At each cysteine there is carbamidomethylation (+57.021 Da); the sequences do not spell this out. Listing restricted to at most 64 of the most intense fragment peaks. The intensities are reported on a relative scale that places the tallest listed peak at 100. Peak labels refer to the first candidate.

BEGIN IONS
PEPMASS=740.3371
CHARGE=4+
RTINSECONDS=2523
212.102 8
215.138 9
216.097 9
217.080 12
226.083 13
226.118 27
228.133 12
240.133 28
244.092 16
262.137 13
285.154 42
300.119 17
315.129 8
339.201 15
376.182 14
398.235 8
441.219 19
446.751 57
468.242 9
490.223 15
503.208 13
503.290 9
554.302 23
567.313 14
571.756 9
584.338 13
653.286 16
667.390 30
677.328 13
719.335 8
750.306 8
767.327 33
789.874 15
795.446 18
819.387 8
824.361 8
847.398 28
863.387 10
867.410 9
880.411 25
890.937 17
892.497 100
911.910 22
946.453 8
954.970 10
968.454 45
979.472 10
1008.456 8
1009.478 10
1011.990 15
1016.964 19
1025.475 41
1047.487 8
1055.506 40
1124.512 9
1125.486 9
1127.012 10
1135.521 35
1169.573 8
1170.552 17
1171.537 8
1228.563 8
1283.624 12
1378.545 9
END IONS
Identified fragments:
441.22 y3
554.30 y4
667.39 y5
795.45 y6
892.50 y7
446.75 y7++
503.29 y8++
890.94 y15++
954.97 y16++
1011.99 y17++
1055.51 y18++
1135.52 y19++
1228.56 y20++
503.21 b5
946.45 y16-NH3++
1127.01 y19-NH3++
300.12 b3-H2O
315.13 internal ENA
339.20 internal LPQ
Peptide candidates:
1) TSENAWCSNQSGCRDEALPQLLHER [99%]
Mods: only the fixed ones | Formula: C120H188N40O44S2 | Monoisotopic mass: 2957.3145 Da | Cleavages seen: 12 of 24 | Protein: Prolyl 4-hydroxylase alpha subunit (PTTT1_LOCUS35464, A0A8J9SBU9)

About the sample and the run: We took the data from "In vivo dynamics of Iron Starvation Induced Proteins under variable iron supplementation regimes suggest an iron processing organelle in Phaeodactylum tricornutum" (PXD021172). Organism(s): Phaeodactylum tricornutum. Experimental condition: material: cells. Digestion was done with trypsin. Source instrument: Q Exactive Plus.